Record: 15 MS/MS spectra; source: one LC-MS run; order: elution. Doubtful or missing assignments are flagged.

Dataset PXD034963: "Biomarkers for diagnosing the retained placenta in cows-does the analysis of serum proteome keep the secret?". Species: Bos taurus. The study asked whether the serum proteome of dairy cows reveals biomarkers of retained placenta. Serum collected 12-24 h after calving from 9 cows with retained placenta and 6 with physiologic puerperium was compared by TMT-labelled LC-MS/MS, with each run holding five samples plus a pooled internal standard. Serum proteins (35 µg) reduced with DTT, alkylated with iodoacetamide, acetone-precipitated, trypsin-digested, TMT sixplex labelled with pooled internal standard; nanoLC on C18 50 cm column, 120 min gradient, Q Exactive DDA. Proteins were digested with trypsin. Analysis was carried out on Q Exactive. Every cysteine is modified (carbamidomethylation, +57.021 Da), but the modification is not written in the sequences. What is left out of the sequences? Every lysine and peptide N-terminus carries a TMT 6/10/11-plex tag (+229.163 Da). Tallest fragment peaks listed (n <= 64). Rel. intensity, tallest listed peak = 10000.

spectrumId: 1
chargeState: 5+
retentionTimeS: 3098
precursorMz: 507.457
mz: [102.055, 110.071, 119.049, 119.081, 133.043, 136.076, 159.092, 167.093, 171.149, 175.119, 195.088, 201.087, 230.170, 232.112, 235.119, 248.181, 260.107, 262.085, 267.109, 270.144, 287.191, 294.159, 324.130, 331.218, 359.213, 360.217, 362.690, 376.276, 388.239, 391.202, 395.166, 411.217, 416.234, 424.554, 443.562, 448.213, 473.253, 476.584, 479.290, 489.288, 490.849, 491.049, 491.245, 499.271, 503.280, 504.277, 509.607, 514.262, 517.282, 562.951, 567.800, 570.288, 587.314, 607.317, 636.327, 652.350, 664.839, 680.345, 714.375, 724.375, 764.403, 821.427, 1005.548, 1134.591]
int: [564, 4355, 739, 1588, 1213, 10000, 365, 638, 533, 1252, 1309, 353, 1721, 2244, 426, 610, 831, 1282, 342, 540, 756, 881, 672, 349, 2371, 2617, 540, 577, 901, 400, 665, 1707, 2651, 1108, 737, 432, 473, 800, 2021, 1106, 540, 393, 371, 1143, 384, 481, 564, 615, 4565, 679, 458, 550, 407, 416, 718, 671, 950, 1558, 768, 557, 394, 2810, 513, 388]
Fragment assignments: -
Plausible peptides: not identified

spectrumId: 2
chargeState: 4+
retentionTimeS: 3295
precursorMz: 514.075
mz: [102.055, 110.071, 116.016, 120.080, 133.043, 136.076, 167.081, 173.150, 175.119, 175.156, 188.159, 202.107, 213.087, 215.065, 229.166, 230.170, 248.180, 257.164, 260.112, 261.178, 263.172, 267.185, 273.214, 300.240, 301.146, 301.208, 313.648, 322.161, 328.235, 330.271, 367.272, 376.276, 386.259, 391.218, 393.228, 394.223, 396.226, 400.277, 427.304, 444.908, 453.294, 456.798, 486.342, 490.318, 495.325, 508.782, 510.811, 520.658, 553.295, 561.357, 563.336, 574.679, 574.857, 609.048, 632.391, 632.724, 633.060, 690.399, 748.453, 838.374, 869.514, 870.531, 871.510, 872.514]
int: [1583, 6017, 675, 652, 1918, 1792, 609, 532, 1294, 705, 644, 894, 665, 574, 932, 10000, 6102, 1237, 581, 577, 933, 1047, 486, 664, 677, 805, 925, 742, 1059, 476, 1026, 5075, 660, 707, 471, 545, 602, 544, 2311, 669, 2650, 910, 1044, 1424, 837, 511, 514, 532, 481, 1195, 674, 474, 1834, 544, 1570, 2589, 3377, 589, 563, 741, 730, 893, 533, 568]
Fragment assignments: 136.076 [imm. Y], 230.170 [intact tag], 273.214 [a(1)], 301.208 [b(1)], 367.272 [y(2)(2+)], 376.276 [y(1)], 400.277 [b(2)], 453.294 [y(4)(2+)], 510.811 [y(5)(2+)], 563.336 [b(3)], 574.857 [b(6)(2+)]
Plausible peptides:
1. AVYIKN[Deamidated]GDKK - very strong, 99%
Theoretical neutral mass: 2052.2755 Da
Bonds covered: 7 of 9

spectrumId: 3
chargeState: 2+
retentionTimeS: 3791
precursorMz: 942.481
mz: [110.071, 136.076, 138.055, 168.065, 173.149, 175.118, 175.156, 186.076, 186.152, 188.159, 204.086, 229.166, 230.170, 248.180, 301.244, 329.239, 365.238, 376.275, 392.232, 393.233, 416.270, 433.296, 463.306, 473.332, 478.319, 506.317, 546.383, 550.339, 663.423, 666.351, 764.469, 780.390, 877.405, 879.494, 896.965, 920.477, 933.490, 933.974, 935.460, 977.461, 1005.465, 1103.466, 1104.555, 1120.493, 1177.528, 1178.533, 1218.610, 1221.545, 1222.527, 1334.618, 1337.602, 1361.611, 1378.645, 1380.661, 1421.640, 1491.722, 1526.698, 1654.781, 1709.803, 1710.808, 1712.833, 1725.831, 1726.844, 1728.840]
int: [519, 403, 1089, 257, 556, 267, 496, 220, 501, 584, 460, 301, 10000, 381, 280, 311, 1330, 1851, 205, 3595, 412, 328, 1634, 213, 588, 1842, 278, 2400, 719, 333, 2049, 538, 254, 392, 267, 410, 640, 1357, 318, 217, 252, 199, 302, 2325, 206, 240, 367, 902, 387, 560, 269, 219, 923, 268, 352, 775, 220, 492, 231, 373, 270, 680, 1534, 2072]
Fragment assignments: 136.076 [imm. Y], 230.170 [intact tag], 365.238 [a(1)], 376.275 [y(1)], 393.233 [b(1)], 463.306 [y(2)], 478.319 [a(2)], 506.317 [b(2)], 550.339 [y(3)], 663.423 [y(4)], 666.351 [b(3)], 764.469 [y(5)], 877.405 [b(5)], 879.494 [y(6)], 933.974 [parent-17(2+)], 1005.465 [b(6)], 1103.466 [b(7)-17], 1120.493 [b(7)], 1218.610 [y(9)], 1221.545 [b(8)], 1334.618 [b(9)], 1361.611 [y(10)-17], 1378.645 [y(10)], 1491.722 [y(11)]
Plausible peptides:
1. YICD[Dehydrated]NQDTISSK - strong, 85%
Theoretical neutral mass: 1882.9501 Da
Bonds covered: 10 of 11

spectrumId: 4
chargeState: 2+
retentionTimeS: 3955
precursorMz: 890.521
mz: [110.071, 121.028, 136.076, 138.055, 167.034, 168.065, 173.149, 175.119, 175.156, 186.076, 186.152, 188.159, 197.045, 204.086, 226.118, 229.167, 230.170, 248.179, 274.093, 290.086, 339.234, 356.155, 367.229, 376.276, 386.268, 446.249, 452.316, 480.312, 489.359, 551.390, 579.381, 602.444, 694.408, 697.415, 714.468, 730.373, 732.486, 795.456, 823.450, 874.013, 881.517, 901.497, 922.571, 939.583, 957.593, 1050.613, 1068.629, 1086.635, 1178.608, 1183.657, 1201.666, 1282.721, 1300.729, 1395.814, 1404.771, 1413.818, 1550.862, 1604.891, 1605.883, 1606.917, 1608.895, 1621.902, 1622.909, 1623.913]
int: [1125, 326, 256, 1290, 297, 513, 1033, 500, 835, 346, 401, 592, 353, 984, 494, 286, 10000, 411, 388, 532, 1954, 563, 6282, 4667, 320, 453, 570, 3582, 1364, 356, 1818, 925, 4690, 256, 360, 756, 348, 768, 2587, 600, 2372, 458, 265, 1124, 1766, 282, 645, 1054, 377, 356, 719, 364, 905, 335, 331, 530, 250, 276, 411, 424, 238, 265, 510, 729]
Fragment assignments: 110.071 [imm. H], 230.170 [intact tag], 339.234 [a(1)], 356.155 [internal P[Oxidation]QN], 367.229 [b(1)], 376.276 [y(1)], 452.316 [a(2)], 480.312 [b(2)], 489.359 [y(2)], 551.390 [a(3)], 579.381 [b(3)], 602.444 [y(3)], 694.408 [b(4)], 795.456 [a(5)], 823.450 [b(5)], 881.517 [parent-18(2+)], 957.593 [y(6)], 1068.629 [y(7)-18], 1086.635 [y(7)], 1178.608 [b(8)], 1183.657 [y(8)-18], 1201.666 [y(8)], 1282.721 [y(9)-18], 1300.729 [y(9)], 1395.814 [y(10)-18], 1404.771 [b(10)], 1413.818 [y(10)]
Plausible peptides:
1. HLVDEP[Oxidation]QNLIK - weak, 45%

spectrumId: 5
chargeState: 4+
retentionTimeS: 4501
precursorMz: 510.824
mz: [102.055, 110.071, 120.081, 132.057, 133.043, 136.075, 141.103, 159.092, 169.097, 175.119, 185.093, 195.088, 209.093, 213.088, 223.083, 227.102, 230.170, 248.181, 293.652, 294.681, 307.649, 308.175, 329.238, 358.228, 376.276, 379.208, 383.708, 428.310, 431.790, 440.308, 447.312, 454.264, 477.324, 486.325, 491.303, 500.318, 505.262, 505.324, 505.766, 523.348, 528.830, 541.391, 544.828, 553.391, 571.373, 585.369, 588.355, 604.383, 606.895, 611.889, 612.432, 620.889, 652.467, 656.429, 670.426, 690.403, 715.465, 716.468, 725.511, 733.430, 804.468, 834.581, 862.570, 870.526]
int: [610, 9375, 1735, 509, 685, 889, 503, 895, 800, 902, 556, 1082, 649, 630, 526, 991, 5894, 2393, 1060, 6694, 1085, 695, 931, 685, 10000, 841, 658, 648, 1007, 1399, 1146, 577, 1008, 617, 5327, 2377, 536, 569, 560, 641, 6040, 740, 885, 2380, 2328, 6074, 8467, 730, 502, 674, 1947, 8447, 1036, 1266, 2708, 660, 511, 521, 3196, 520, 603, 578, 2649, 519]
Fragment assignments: 110.071 [imm. H], 185.093 [internal PD-28], 195.088 [internal HG], 213.088 [internal PD], 230.170 [intact tag], 294.681 [y(3)(2+)], 329.238 [b(1)], 376.276 [y(1)], 379.208 [internal HGLA], 428.310 [b(2)], 431.790 [b(6)(2+)], 491.303 [y(2)], 500.318 [b(7)(2+)], 528.830 [b(8)(2+)], 541.391 [b(3)], 585.369 [b(9)(2+)], 588.355 [y(3)], 611.889 [b(10)-18(2+)], 612.432 [b(4)], 620.889 [b(10)(2+)], 670.426 [b(11)(2+)], 725.511 [b(5)], 834.581 [a(6)], 862.570 [b(6)]
Plausible peptides:
1. VVIALHHGLAVLPDK - very strong, 99%
Theoretical neutral mass: 2039.2661 Da
Bonds covered: 14 of 14

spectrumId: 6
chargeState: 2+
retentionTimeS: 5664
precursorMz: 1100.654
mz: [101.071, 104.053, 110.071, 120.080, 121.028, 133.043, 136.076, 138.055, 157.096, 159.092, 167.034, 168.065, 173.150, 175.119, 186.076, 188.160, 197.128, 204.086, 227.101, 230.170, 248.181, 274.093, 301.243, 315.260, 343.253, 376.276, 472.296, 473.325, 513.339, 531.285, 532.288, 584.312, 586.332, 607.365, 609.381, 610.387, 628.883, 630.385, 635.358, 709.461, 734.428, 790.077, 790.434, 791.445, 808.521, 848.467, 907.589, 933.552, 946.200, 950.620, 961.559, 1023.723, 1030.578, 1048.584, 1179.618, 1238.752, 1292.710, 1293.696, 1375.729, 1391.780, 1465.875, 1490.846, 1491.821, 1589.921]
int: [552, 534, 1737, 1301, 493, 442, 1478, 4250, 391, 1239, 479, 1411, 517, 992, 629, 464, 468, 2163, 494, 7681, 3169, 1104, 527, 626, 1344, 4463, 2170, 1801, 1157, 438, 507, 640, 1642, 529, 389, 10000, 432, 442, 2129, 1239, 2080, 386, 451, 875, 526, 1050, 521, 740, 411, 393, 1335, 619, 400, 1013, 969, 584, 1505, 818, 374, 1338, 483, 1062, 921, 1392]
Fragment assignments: 104.053 [imm. M], 110.071 [imm. H], 136.076 [imm. Y], 157.096 [internal VG], 197.128 [internal VP], 230.170 [intact tag], 315.260 [a(1)], 343.253 [b(1)], 376.276 [y(1)], 472.296 [b(2)], 513.339 [y(2)], 607.365 [a(3)], 610.387 [y(3)], 635.358 [b(3)], 709.461 [y(4)], 734.428 [b(4)], 791.445 [b(5)], 808.521 [y(5)], 848.467 [b(6)], 907.589 [y(6)], 961.559 [b(7)], 1030.578 [b(8)-18], 1048.584 [b(8)], 1179.618 [b(9)], 1238.752 [y(9)], 1292.710 [b(10)], 1391.780 [b(11)], 1465.875 [y(12)], 1490.846 [b(12)], 1589.921 [b(13)]
Plausible peptides:
1. LEYVGGISMLVVVPHK isolated at M+1 - very strong, 99%
Theoretical neutral mass: 2198.2903 Da
Bonds covered: 15 of 15

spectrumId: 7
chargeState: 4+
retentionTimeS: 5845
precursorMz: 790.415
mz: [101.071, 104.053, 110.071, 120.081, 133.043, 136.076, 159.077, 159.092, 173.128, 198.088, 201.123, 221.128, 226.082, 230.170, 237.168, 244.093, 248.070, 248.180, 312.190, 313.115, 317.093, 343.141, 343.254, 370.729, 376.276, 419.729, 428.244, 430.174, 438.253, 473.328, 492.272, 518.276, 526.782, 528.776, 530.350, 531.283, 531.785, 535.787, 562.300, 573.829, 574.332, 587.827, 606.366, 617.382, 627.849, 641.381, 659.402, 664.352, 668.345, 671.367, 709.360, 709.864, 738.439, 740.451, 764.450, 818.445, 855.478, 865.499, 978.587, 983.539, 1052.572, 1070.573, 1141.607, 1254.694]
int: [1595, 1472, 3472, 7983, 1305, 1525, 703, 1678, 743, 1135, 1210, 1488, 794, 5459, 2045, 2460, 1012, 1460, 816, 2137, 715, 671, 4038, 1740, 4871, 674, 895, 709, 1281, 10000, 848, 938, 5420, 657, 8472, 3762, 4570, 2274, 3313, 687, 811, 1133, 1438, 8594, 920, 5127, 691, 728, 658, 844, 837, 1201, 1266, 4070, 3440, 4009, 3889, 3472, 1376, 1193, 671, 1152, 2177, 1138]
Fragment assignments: 101.071 [imm. Q], 104.053 [imm. M], 120.081 [imm. F], 133.043 [imm. C(cam)], 159.077 [internal SA], 173.128 [internal LS-28], 201.123 [internal LS], 230.170 [intact tag], 237.168 [y(2)(2+)], 244.093 [internal DQ], 248.070 [internal SC], 343.254 [b(1)], 376.276 [y(1)], 473.328 [y(2)], 530.350 [y(3)], 617.382 [y(4)], 641.381 [b(4)], 740.451 [b(5)], 764.450 [y(5)], 855.478 [b(6)], 865.499 [y(6)], 978.587 [y(7)], 983.539 [b(7)], 1070.573 [b(8)], 1141.607 [b(9)], 1254.694 [b(10)]
Plausible peptides:
1. LPSNVDQSALSCSLSADGM[Oxidation]LTFSGPK isolated at M+2 - strong, 90%
Theoretical neutral mass: 3155.5884 Da
Bonds covered: 15 of 25

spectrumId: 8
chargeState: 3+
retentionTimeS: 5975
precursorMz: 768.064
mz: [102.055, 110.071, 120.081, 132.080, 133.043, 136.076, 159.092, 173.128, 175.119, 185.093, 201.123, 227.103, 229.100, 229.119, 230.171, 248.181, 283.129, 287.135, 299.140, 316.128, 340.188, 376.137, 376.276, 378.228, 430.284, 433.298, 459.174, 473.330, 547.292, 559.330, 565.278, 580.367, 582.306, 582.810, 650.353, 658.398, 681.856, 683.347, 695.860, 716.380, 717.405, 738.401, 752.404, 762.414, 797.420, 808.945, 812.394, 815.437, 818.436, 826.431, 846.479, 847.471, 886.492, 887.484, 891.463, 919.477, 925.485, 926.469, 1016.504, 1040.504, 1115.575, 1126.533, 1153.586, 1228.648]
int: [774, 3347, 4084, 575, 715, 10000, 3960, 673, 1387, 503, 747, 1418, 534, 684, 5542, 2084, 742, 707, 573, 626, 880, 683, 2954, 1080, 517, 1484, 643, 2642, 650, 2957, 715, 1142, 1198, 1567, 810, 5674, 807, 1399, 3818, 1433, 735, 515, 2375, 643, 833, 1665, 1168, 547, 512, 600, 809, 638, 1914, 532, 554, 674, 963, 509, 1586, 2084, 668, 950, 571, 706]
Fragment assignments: 102.055 [imm. E], 120.081 [imm. F], 136.076 [imm. Y], 175.119 [y(1)], 230.171 [intact tag], 376.137 [internal PMM[Oxidation]], 430.284 [b(2)], 559.330 [b(3)], 565.278 [y(4)-17], 582.306 [y(4)], 658.398 [b(4)], 683.347 [y(5)], 886.492 [b(6)]
Plausible peptides:
1. TVEVPMM[Oxidation]SIGDLVTPYFR isolated at M+2 - moderate, 70%

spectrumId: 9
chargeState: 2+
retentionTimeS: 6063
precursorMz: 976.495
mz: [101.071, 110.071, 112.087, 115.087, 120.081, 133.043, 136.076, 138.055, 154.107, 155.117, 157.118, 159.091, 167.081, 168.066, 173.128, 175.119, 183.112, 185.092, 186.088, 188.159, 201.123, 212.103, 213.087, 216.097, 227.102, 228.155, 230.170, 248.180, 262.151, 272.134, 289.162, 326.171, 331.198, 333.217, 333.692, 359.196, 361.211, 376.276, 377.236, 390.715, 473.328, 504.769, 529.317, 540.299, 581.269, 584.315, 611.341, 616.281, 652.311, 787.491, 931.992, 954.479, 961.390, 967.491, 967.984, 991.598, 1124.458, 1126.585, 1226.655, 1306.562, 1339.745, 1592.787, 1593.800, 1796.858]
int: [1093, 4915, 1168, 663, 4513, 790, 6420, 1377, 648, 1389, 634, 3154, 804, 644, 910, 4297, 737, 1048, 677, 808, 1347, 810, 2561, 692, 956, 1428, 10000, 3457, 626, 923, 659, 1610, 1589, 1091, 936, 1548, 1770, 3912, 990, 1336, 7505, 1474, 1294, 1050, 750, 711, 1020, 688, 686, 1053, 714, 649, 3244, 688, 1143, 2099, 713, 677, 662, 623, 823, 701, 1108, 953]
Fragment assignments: 112.087 [imm. R-17], 133.043 [imm. C(cam)], 136.076 [imm. Y], 175.119 [y(1)], 230.170 [intact tag], 272.134 [y(2)-17], 289.162 [y(2)], 333.217 [a(1)], 361.211 [b(1)], 616.281 [b(3)-18], 961.390 [b(6)], 967.491 [parent-18(2+)], 967.984 [parent-17(2+)], 991.598 [y(8)], 1124.458 [b(7)], 1306.562 [b(9)-18]
Plausible peptides:
1. MP[Oxidation]CT[Dehydrated]EDYLSLILNR - very weak, 20%
2. M[Oxidation]PCTED[Dehydrated]YLSLILNR - very weak, 5%
3. M[Oxidation]PCT[Dehydrated]EDYLSLILNR - very weak, 5%
Same sequence; the site is what is uncertain.

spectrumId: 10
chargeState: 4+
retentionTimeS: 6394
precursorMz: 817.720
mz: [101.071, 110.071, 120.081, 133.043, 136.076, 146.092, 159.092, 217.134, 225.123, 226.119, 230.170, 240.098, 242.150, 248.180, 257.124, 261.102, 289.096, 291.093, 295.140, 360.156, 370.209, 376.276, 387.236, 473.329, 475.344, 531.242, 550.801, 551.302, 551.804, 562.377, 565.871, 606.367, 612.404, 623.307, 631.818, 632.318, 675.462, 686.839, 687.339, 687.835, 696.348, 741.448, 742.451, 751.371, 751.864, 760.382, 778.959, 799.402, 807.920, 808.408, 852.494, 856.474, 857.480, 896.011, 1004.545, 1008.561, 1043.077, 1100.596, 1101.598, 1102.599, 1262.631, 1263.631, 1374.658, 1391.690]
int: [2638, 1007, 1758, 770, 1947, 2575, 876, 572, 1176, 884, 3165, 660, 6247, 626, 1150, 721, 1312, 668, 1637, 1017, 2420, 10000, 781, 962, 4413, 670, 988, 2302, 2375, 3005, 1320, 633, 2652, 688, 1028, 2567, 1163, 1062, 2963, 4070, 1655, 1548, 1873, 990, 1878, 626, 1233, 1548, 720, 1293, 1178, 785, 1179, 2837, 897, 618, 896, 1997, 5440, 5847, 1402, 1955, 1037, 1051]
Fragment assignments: 101.071 [imm. Q], 120.081 [imm. F], 136.076 [imm. Y], 230.170 [intact tag], 376.276 [y(1)], 475.344 [y(2)], 562.377 [y(3)], 565.871 [b(6)(2+)], 675.462 [y(4)], 778.959 [b(10)(2+)], 852.494 [b(11)(2+)], 856.474 [y(13)(2+)], 896.011 [b(12)(2+)], 1008.561 [b(14)(2+)], 1043.077 [b(15)-18(2+)]
Plausible peptides:
1. SVLLMKPEAEFSPQSVYN[Deamidated]LLSVK - weak, 60%
2. SVLLMKPEAEFSPQSVYNLLSVK isolated at M+1 - very weak, 25%
The extra dalton could be deamidation or an isotope peak.

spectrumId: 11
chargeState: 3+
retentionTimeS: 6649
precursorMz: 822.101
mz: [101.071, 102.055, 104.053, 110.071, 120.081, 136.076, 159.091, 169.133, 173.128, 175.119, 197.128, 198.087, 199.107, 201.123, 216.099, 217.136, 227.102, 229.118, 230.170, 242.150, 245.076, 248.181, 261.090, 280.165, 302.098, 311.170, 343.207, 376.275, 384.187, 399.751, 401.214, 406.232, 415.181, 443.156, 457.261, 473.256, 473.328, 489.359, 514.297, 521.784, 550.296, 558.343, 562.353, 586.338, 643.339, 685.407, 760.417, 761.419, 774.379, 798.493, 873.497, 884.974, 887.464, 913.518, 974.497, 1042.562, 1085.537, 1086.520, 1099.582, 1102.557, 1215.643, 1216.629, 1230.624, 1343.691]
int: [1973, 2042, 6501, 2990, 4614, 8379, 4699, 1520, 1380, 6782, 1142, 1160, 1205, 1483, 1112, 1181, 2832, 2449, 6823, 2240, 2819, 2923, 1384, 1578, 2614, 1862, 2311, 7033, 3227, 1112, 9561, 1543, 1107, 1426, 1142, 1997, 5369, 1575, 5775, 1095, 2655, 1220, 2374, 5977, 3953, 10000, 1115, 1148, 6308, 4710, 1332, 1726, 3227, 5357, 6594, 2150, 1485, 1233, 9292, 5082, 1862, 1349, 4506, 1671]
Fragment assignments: 101.071 [imm. Q], 102.055 [imm. E], 104.053 [imm. M], 173.128 [internal SL-28], 175.119 [y(1)], 198.087 [internal QS-18], 199.107 [internal PE-28], 201.123 [internal SL], 216.099 [internal QS], 227.102 [internal PE], 229.118 [internal LD], 230.170 [intact tag], 242.150 [internal LQ], 245.076 [internal DE], 261.090 [internal ME], 302.098 [internal DEG], 384.187 [y(3)-17], 401.214 [y(3)], 415.181 [internal LDEG], 473.256 [b(2)], 514.297 [y(4)], 558.343 [a(3)], 586.338 [b(3)], 643.339 [y(5)], 685.407 [b(4)], 774.379 [y(6)], 798.493 [b(5)], 887.464 [y(7)], 913.518 [b(6)], 974.497 [y(8)], 1042.562 [b(7)], 1085.537 [y(9)-17], 1099.582 [b(8)], 1102.557 [y(9)], 1215.643 [y(10)]
Plausible peptides:
1. ENIVLDEGM[Oxidation]LQSLMELPER isolated at M+3 - strong, 90%
Theoretical neutral mass: 2460.2443 Da
Bonds covered: 16 of 18

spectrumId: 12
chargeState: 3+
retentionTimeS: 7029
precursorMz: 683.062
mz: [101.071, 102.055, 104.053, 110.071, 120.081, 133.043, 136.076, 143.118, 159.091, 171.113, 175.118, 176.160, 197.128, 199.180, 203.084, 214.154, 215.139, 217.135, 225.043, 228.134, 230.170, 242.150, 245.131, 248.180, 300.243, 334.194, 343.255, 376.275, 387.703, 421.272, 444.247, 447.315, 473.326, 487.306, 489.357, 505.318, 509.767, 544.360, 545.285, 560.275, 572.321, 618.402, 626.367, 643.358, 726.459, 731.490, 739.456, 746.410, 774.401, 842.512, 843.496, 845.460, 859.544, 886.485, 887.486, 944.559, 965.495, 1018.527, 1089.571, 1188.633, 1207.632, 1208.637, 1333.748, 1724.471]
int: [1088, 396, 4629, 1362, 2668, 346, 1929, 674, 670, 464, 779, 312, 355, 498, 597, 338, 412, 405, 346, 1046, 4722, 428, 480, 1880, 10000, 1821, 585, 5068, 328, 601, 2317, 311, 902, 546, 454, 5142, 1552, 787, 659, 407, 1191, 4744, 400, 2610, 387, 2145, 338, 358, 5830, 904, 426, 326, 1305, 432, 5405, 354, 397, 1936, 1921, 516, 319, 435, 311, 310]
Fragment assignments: 101.071 [imm. Q], 102.055 [imm. E], 104.053 [imm. M], 143.118 [internal AV-28], 171.113 [internal AV], 203.084 [internal AM], 214.154 [internal QL-28], 217.135 [internal ML-28], 228.134 [internal VQ], 230.170 [intact tag], 242.150 [internal QL], 245.131 [internal ML], 343.255 [b(1)], 376.275 [y(1)], 421.272 [y(5)-18(2+)], 487.306 [y(2)-18], 505.318 [y(2)], 572.321 [b(3)], 618.402 [y(3)], 643.358 [b(4)], 731.490 [y(4)], 746.410 [a(5)], 774.401 [b(5)], 842.512 [y(5)-17], 859.544 [y(5)], 887.486 [b(6)], 1018.527 [b(7)], 1089.571 [b(8)], 1188.633 [b(9)]
Plausible peptides:
1. INDAMLMAVQLLEK - very strong, 99%
Theoretical neutral mass: 2046.1623 Da
Bonds covered: 12 of 13

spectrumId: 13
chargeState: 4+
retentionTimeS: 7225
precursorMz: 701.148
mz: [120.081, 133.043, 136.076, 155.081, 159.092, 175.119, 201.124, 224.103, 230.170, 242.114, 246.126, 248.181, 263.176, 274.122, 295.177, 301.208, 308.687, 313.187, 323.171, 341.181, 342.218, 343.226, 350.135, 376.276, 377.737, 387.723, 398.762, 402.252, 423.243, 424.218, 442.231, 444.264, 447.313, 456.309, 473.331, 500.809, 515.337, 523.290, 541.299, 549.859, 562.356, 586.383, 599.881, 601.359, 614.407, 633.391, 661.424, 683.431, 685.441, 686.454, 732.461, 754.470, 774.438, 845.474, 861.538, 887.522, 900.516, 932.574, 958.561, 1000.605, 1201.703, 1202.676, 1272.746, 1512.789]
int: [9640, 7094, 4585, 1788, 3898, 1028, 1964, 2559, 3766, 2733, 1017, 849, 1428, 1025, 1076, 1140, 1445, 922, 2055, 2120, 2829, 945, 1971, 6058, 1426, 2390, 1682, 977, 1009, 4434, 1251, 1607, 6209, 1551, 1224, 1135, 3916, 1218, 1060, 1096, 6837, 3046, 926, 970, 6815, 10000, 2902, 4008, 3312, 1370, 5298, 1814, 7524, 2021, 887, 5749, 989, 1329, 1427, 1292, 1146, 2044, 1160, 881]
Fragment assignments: 120.081 [imm. F], 175.119 [y(1)], 230.170 [intact tag], 342.218 [y(3)-17], 343.226 [y(6)(2+)], 444.264 [b(2)], 515.337 [y(4)], 614.407 [y(5)], 685.441 [y(6)]
Plausible peptides:
1. VN[Deamidated]TIPGFDGVVKDADEAVRIAR - very weak, 15%
2. VNTIPGFDGVVKDADEAVRIAR isolated at M+1 - very weak, 15%
3. AHGKHM[Oxidation]ASSRNTSISTVSVK - very weak, 5%

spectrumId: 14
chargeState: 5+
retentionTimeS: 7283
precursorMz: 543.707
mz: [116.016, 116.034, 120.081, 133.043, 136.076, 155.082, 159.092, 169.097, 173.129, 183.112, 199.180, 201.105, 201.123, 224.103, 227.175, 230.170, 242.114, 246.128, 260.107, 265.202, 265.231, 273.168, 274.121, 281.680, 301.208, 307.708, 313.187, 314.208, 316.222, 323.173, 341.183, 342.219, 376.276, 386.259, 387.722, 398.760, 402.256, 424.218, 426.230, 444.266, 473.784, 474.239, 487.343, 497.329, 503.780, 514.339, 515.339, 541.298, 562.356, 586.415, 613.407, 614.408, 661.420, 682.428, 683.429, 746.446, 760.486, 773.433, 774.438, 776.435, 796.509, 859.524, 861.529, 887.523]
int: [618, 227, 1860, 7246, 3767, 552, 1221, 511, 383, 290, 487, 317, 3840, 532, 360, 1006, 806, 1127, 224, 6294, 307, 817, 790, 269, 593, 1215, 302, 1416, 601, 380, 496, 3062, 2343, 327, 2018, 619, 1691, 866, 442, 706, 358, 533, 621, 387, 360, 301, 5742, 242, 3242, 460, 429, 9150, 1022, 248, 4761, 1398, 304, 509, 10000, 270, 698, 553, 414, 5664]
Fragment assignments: 120.081 [imm. F], 133.043 [imm. C(cam)], 136.076 [imm. Y], 155.082 [internal PG], 159.092 [imm. W], 173.129 [internal IS-28], 183.112 [internal IS-18], 199.180 [internal LI-28], 201.123 [internal IS], 224.103 [internal PGS-18], 227.175 [internal LI], 230.170 [intact tag], 242.114 [internal PGS], 246.128 [internal CL-28], 260.107 [internal VC], 273.168 [y(2)-17(2+)], 274.121 [internal CL], 281.680 [y(2)(2+)], 301.208 [b(1)], 314.208 [internal TLV], 341.183 [internal PGSV], 376.276 [y(1)], 402.256 [b(2)], 474.239 [internal TLVC], 487.343 [a(3)], 497.329 [b(3)-18], 515.339 [b(3)], 541.298 [internal PGSVTV], 562.356 [y(2)], 586.415 [a(4)], 614.408 [b(4)], 661.420 [y(3)], 746.446 [a(5)], 760.486 [y(4)], 774.438 [b(5)], 859.524 [a(6)], 887.523 [b(6)]
Plausible peptides:
1. ATLVCLISDFYPGSVTVVWK isolated at M+1 - very strong, 99%
Theoretical neutral mass: 2712.4966 Da
Bonds covered: 10 of 19

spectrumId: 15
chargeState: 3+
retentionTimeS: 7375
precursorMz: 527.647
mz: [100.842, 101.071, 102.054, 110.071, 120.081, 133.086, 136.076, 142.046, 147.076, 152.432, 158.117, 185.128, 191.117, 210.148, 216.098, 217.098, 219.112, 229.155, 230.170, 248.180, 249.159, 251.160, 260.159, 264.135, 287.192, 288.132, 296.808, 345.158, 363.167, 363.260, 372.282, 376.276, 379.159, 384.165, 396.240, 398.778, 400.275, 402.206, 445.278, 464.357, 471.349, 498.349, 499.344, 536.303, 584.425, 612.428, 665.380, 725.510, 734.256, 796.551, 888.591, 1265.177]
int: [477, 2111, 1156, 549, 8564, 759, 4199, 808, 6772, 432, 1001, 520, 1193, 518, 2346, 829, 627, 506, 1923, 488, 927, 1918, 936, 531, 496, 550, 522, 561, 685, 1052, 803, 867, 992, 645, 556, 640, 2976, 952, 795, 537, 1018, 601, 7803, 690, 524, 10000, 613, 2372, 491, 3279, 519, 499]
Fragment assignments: 101.071 [imm. Q], 120.081 [imm. F], 136.076 [imm. Y], 147.076 [y(1)], 185.128 [internal IA], 191.117 [internal AF-28], 216.098 [internal SQ], 219.112 [internal AF], 230.170 [intact tag], 260.159 [y(2)], 287.192 [b(1)], 345.158 [internal FSQ-18], 363.167 [internal FSQ], 372.282 [a(2)], 379.159 [internal SQY], 400.275 [b(2)], 445.278 [internal LIAF], 471.349 [a(3)], 499.344 [b(3)], 612.428 [b(4)], 725.510 [b(5)], 796.551 [b(6)]
Plausible peptides:
1. GLVLIAFSQYLQ - very strong, 99%
Theoretical neutral mass: 1579.9177 Da
Bonds covered: 8 of 11